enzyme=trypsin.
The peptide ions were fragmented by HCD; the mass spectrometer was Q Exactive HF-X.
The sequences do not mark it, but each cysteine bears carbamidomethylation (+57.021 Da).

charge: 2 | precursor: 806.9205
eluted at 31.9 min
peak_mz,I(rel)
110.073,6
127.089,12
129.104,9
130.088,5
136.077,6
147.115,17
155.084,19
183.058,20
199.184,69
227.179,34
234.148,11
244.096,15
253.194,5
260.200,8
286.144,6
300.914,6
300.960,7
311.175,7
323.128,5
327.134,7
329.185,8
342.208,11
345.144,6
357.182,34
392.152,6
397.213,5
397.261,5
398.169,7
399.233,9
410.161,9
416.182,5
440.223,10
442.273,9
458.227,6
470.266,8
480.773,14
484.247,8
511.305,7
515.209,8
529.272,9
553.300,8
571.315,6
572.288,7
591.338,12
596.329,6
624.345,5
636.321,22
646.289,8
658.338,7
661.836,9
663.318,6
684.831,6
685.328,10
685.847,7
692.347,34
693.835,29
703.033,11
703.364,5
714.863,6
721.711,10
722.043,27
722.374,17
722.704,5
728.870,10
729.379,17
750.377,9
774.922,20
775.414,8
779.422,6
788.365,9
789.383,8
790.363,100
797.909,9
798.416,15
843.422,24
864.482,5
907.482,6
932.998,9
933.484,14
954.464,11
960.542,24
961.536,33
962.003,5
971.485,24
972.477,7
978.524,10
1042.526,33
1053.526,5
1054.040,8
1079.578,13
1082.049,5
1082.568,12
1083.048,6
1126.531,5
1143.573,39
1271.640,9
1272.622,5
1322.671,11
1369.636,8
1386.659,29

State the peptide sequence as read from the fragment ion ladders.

The precursor at m/z 806.9205, charge 2+, has a neutral mass of 1611.826 Da.

Starting from water plus a proton (19.018), the y series reads from the C-terminus:
y1 147.115: +128.097 = K
y2 260.200: +113.085 = L/I
y3 397.261: +137.061 = H
y4 511.305: +114.044 = N
y5 658.338: +147.033 = M(+15.99)
y6 729.379: +71.041 = A
y7 843.422: +114.043 = N
y8 971.485: +128.063 = Q
y9 1042.526: +71.041 = A
y10 1143.573: +101.047 = T
y? 1271.640: +128.067 = perhaps Q, or A + G (order unknown)
y? 1386.659: +115.019 = D
Between the last y ion and the whole peptide (MH+): 226.17 = possibly L/I + L/I

In the b series, reading runs from the N-terminus and begins at a proton (1.007):
b2 227.179: +226.172 = possibly L/I + L/I
b3 342.208: +115.029 = D
b4 399.233: +57.025 = G
b5 470.266: +71.033 = A
b6 571.315: +101.049 = T

That gives <226.172>DGATAQNAM[Oxidation]NHLK; these steps do not settle the rest. L stands for leucine or isoleucine, which have the same mass.

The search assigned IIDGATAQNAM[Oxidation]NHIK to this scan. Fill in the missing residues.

II accounts for the 226.172 gap (calc. 226.168).
Whole peptide: calculated 1611.804 Da, measured 1611.826.

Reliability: 0.99
Ions assigned:
110.073: imm H
129.104: y1-H2O
130.088: y1-NH3
147.115: y1
199.184: a2
227.179: b2
244.096: DGA internal
260.200: y2
286.144: IDG internal
342.208: b3
345.144: DGAT internal
357.182: IDGA internal
397.261: y3
399.233: b4
442.273: a5
470.266: b5
511.305: y4
553.300: b6-H2O
571.315: b6
572.288: y10++
624.345: b7-H2O
636.321: y12++
658.338: y5
661.836: y13-CH4SO++
684.831: y13-H2O++
685.328: y13-NH3++
693.835: y13++
729.379: y6
750.377: y14++
774.922: precursor-CH4SO++
779.422: y7-CH4SO
797.909: precursor-H2O++
798.416: precursor-NH3++
843.422: y7
907.482: y8-CH4SO
954.464: y8-NH3
971.485: y8
978.524: y9-CH4SO
1042.526: y9
1079.578: y10-CH4SO
1126.531: y10-NH3
1143.573: y10
1271.640: y12
1369.636: y13-NH3
1386.659: y13